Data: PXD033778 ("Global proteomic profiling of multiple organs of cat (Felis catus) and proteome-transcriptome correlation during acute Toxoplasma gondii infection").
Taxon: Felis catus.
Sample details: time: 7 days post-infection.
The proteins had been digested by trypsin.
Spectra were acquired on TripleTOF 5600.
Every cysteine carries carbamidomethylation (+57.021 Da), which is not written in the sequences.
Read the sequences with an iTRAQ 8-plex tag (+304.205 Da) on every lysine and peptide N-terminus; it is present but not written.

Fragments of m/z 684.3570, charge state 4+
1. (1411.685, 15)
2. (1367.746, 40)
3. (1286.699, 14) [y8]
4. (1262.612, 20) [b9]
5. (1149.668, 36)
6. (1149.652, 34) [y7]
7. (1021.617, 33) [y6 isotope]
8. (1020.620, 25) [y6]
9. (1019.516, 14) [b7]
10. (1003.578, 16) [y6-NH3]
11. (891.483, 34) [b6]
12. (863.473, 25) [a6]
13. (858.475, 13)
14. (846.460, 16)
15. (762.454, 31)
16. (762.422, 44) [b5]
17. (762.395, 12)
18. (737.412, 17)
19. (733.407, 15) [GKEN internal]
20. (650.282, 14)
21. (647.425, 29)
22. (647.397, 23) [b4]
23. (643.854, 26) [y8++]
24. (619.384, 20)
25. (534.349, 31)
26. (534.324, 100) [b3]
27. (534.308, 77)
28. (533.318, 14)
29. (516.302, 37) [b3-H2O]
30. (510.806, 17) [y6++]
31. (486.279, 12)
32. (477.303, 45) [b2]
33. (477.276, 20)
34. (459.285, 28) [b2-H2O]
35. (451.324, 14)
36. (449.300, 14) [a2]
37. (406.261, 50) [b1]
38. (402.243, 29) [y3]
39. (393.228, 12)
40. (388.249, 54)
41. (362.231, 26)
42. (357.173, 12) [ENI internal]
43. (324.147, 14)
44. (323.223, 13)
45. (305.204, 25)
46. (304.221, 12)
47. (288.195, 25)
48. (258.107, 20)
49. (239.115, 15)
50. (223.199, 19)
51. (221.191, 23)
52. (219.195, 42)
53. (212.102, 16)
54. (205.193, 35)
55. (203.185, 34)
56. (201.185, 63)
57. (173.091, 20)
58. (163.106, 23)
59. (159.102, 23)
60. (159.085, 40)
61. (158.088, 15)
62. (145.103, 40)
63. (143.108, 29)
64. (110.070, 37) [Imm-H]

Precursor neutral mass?
M = (m/z − 1.00728) × 4 = 2733.399 Da.

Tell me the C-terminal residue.
R, that is, arginine.

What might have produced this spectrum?
1. TAGIDEQENWHEGKENIR (confidence 0.99)

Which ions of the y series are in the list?
y3, y6, y7 and y8.

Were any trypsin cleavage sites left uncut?
Missed sites: 1, after K14.

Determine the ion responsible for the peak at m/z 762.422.
m/z 762.422 is b5: the first 5 residues (TAGID), charge 1+.

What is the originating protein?
Cytosol aminopeptidase (LAP3, A0ABI7ZES9), residues 105 to 122.